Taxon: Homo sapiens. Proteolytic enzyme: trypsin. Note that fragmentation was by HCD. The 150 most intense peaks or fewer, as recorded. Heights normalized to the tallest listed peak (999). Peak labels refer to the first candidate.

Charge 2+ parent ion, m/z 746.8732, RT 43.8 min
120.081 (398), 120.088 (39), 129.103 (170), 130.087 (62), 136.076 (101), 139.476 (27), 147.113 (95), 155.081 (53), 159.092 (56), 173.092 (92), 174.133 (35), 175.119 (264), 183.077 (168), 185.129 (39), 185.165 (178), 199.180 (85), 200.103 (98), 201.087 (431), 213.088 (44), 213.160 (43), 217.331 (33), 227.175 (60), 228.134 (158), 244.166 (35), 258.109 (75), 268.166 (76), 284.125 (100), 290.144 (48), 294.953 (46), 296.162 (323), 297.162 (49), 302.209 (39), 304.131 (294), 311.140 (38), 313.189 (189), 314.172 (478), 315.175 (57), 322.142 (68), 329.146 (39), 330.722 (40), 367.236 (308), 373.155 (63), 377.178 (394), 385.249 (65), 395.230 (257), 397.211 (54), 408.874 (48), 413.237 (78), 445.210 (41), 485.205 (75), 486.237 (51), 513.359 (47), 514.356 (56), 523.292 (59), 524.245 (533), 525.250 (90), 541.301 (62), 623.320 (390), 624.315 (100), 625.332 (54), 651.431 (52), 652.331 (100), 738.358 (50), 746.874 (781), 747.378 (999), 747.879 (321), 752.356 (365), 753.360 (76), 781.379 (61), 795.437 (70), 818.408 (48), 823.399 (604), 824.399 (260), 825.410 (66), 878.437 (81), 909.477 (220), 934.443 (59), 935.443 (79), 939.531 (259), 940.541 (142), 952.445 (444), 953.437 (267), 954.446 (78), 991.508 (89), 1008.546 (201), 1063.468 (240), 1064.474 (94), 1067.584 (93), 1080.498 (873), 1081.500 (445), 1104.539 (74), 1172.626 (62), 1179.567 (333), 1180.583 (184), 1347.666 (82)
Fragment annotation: 120.081 (immonium F), 173.092 (a2), 175.119 (y1), 183.077 (b2-H2O), 185.129 (internal AL), 185.165 (internal LV-CO), 201.087 (b2), 213.160 (internal LV), 228.134 (internal VQ), 258.109 (internal QQ[Deamidated]), 290.144 (y2), 296.162 (b3-H2O), 297.162 (b3-H2O+i), 314.172 (b3), 315.175 (b3+i), 329.146 (internal QQ[Deamidated]A), 377.178 (y3), 395.230 (b4-H2O), 413.237 (b4), 523.292 (b5-H2O), 524.245 (y4), 525.250 (y4+i), 541.301 (b5), 623.320 (y5), 652.331 (b6-H2O), 738.358 (precursor-NH3²⁺), 746.874 (precursor²⁺), 747.378 (precursor²⁺+i), 747.879 (precursor²⁺+2i), 752.356 (y6), 753.360 (y6+i), 823.399 (y7), 824.399 (y7+i), 825.410 (y7+2i), 934.443 (y8-H2O), 952.445 (y8), 1063.468 (y9-NH3), 1064.474 (y9-NH3+i), 1080.498 (y9), 1081.500 (y9+i), 1179.567 (y10)
Call: EALVQQ[Deamidated]AEVFSDR
How sure: very likely, 90%
Mods: deamidation on Q6
Precursor error: +7.6 ppm
Explained intensity: 68%
Taxon: Homo sapiens
Stretches of unproven order: E1-A2